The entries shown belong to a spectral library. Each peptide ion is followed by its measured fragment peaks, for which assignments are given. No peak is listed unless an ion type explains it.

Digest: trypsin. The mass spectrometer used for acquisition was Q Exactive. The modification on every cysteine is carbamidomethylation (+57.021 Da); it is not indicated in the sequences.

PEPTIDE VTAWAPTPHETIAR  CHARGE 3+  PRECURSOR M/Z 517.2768
159.0919	40	immonium W
171.1136	14	internal-PT-CO
173.1293	48	a2
175.1196	18	y1
183.1137	47	b2-H2O
199.1085	16	internal-PT
201.1243	33	b2
230.1301	24	internal-AW-CO
246.1570	45	y2
254.1508	23	b3-H2O
258.1247	45	internal-AW
359.1725	11	internal-TAW
363.7003	25	y6²⁺
412.2267	100	y7²⁺
453.7447	14	y8-H2O²⁺
502.2733	20	y9-H2O²⁺
511.2771	58	y9²⁺
546.7963	50	y10²⁺
589.3333	19	y5
631.3228	10	y11-NH3²⁺
726.3936	13	y6
823.4454	64	y7
924.4969	12	y8
1021.5479	76	y9
1092.5898	18	y10
Certainty: 99%

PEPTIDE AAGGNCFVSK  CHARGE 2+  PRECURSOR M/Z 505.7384
84.0818	9	immonium K-NH3
87.0562	18	immonium N
115.0874	100	a2
129.1031	23	y1-H2O
130.0869	8	y1-NH3
143.0824	69	b2
147.1137	23	y1
186.0882	5	internal-AGG
200.1045	7	b3
216.1349	6	y2-H2O
234.1460	41	y2
333.2152	15	y3
377.6836	5	y6²⁺
407.1770	5	internal-CFV
434.7033	4	y8²⁺
470.2244	5	y9²⁺
480.2834	12	y4
640.3168	13	y5
754.3628	9	y6
811.3829	15	y7
868.4029	67	y8
939.4417	6	y9
Certainty: 99%